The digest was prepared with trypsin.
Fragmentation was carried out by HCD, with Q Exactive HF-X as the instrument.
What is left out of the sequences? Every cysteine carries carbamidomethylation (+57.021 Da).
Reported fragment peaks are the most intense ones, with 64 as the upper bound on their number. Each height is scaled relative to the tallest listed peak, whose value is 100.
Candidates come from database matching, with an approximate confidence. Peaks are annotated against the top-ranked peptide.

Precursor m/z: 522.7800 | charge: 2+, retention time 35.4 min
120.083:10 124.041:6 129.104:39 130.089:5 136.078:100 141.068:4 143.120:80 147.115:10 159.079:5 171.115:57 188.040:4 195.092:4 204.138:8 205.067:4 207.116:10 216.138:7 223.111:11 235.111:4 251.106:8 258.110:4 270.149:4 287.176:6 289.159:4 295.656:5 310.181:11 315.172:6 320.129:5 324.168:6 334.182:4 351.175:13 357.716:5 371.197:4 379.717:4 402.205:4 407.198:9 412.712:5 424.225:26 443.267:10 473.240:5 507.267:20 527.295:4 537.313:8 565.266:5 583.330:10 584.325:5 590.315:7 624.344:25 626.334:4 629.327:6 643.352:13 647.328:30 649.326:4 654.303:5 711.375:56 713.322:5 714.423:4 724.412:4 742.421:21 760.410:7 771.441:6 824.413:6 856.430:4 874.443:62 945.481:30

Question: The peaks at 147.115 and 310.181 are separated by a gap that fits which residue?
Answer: The residue mass of tyrosine (Y) is 163.063, which matches the gap of 163.066.

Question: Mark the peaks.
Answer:
y1-H2O 129.10
y1-NH3 130.09
imm(Y) 136.08
a2 143.12
y1 147.12
b2 171.12
AY-CO internal 207.12
YS-CO internal 223.11
AY internal 235.11
YS internal 251.11
y2 310.18
SIN internal 315.17
b3 334.18
SSIN internal 402.21
y3-NH3 407.20
y3 424.23
y8^2 473.24
y4 537.31
y5 624.34
y6 711.38
y7-H2O 856.43
y7 874.44
y8 945.48

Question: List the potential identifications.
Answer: VAYSSINYK (99%)